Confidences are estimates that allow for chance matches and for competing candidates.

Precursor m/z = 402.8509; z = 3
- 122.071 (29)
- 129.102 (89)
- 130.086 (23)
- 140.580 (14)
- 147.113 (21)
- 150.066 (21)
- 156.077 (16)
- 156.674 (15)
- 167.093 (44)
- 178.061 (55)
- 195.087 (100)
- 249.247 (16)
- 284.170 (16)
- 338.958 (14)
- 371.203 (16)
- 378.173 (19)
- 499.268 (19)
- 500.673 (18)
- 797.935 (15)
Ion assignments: y1-H2O 129.102, y1-NH3 130.086, y1 147.113, a2 167.093, b2 195.087, y2 284.170, y3 371.203
Putative peptide: GHNFDHQSHK
How sure: 0.99
Alternatives: -
Chemical formula: C51H71N19O16; Calculated mass: 1205.5326 Da; Backbone bonds with an ion: 4 of 9; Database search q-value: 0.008; Organism: Trichoplusia ni; Order not shown by the fragments: G1-H2, N3-Q7

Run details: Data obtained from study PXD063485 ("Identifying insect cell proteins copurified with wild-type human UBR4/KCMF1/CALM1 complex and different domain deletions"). Sample source (organism): Trichoplusia ni. Conditions of this sample: strain: High Five cells; material: purified recombinant human UBR4/KCMF1/CALM1 complex with copurified insect proteins; extract: HisTrap affinity and size-exclusion purification. Proteins were cut into peptides with trypsin. Spectra from Orbitrap Exploris 480, fragmentation method HCD.